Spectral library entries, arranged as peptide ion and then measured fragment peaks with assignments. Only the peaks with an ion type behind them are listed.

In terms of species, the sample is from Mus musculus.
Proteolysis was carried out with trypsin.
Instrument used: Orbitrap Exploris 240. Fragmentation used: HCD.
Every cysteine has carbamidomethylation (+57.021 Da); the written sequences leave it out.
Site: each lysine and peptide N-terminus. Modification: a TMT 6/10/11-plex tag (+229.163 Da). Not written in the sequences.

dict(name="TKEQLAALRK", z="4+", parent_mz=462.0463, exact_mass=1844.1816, m_z=np.array([230.166, 344.736, 376.270, 394.265, 409.257, 473.286, 505.657, 514.835, 515.343, 529.827, 565.345, 579.355, 600.863, 628.425, 657.403, 699.461, 770.497, 787.521]), I=np.array([1000, 72, 386, 51, 276, 620, 74, 157, 293, 404, 516, 86, 306, 231, 57, 252, 170, 52]), assignment=["intact tag", "b2(2+)", "y1", "y5(2+)", "b3(2+)", "b4(2+)", "y9(3+)", "y7(2+)", "y2-NH3", "b5(2+)", "b6(2+)", "y8(2+)", "b7(2+)", "y3-NH3", "b8(2+)", "y4-NH3", "y5-NH3", "y5"])
Confidence: confident, 99%